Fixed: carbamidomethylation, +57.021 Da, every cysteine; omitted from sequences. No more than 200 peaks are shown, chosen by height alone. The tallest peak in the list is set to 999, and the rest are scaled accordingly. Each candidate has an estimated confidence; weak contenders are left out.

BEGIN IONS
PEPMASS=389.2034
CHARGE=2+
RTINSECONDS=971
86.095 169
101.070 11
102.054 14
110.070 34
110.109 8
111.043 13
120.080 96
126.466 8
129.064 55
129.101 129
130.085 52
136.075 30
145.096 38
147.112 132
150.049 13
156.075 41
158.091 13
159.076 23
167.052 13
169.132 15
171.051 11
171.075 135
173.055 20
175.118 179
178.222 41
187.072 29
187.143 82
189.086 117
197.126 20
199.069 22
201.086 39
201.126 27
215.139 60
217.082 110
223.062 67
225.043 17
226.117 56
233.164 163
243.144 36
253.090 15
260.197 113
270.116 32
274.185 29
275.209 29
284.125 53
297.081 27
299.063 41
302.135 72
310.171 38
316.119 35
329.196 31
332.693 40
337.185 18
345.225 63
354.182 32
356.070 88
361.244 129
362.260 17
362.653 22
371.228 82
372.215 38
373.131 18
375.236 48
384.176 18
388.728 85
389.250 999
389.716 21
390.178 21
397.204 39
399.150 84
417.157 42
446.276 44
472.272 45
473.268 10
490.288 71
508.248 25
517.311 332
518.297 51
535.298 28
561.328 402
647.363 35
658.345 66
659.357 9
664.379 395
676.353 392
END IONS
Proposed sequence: TDAETLK - 0.99
PTMs: none | Chemical formula: C32H56N8O14 | Explained intensity: 34% | Bond coverage: 6 of 6 | Measured neutral mass: 776.392 Da | Order not shown by the fragments: none
Interpreted peaks: 86.095 (imm. L/I); 102.054 (imm. E); 129.101 (y1-H2O); 130.085 (y1-NH3); 147.112 (y1); 189.086 (a2); 199.069 (b2-H2O); 217.082 (b2); 260.197 (y2); 284.125 (int AET-H2O); 302.135 (int AET); 361.244 (y3); 399.150 (b4-H2O); 417.157 (b4); 472.272 (y4-H2O); 473.268 (y4-NH3); 490.288 (y4); 561.328 (y5); 658.345 (y6-H2O); 676.353 (y6)

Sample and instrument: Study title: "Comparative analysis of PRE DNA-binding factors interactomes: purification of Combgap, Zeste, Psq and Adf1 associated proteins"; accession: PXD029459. The sample derives from Drosophila melanogaster. Sample details: strain: S2 cells; material: nuclear extract; extract: immunoprecipitation eluate. The peptides come from proteins digested with trypsin. Instrument for these spectra: Orbitrap Fusion Lumos.